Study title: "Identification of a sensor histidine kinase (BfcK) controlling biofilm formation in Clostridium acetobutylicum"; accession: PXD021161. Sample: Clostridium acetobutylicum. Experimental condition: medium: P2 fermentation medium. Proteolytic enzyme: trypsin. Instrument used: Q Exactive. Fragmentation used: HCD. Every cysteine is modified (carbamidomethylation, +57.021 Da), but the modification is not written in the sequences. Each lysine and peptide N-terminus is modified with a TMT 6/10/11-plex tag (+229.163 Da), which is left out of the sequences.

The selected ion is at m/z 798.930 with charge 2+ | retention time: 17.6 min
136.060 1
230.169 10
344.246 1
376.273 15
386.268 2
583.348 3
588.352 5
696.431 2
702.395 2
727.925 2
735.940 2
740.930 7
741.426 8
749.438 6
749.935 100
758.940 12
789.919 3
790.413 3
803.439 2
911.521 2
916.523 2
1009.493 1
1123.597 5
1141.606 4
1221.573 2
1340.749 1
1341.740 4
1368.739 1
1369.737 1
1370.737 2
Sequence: RQS[Phospho]ITNPDK (high)
Modifications: phosphorylation on S3
Formula: C59[13C]8H116N17[15N]2O23P
Intensity explained: 74%
Cleavages seen: 6 of 8
Species: Clostridium acetobutylicum
Neutral mass: 1595.845 Da
Residues whose order the peaks leave open: Q2-S3, P7-D8
Marked peaks:
- intact tag, 230.169
- y1, 376.273
- b1, 386.268
- b3-H3PO4, 583.348
- y3, 588.352
- b4-H3PO4, 696.431
- y4, 702.395
- precursor-H3PO4 2+, 749.935
- precursor-H2O 2+, 789.919
- precursor-NH3 2+, 790.413
- y5, 803.439
- b6-H3PO4, 911.521
- y6, 916.523
- b6, 1009.493
- b8-H3PO4, 1123.597
- b8, 1221.573